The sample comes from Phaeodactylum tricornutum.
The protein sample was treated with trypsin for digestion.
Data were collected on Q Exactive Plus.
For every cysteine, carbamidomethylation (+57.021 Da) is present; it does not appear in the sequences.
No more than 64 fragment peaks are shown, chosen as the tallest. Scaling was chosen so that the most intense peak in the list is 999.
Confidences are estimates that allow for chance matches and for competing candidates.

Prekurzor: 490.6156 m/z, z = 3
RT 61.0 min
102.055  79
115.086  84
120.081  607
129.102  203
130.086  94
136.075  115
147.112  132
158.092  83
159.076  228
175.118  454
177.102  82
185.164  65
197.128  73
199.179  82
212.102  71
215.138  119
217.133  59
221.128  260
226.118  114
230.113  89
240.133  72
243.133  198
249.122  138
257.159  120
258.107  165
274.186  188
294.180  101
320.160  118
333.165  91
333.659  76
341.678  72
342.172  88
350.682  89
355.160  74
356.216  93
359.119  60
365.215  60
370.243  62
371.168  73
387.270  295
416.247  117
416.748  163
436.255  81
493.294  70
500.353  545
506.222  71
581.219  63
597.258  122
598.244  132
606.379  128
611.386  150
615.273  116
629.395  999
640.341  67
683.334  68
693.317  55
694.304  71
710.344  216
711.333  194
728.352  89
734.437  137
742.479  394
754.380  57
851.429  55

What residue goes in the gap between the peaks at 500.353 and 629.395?
They sit 129.042 apart, and that matches glutamate (E) (residue mass 129.043).

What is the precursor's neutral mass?
1468.825 Da, from (m/z − 1.00728) × 3.

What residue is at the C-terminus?
It is arginine (R).

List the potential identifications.
QKDENILELLVR (near certain, 99%)

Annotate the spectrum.
175.118 = y1 | 274.186 = y2 | 387.270 = y3 | 500.353 = y4 | 629.395 = y5 | 742.479 = y6 | 257.159 = b2 | 615.273 = b5 | 728.352 = b6 | 158.092 = y1-NH3 | 370.243 = y3-NH3 | 611.386 = y5-H2O | 240.133 = b2-NH3 | 120.081 = b2-H2O^2 | 355.160 = b3-NH3 | 597.258 = b5-H2O | 598.244 = b5-NH3 | 710.344 = b6-H2O | 711.333 = b6-NH3 | 215.138 = LE-CO internal | 243.133 = LE internal | 356.216 = ILE internal | 359.119 = DEN internal | 102.055 = imm E

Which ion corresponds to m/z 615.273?
m/z 615.273 = b5; the first 5 residues (QKDEN), charge 1+.

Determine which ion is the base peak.
The peak at m/z 629.395 comes from y5, that is, the last 5 residues (ELLVR), charge 1+.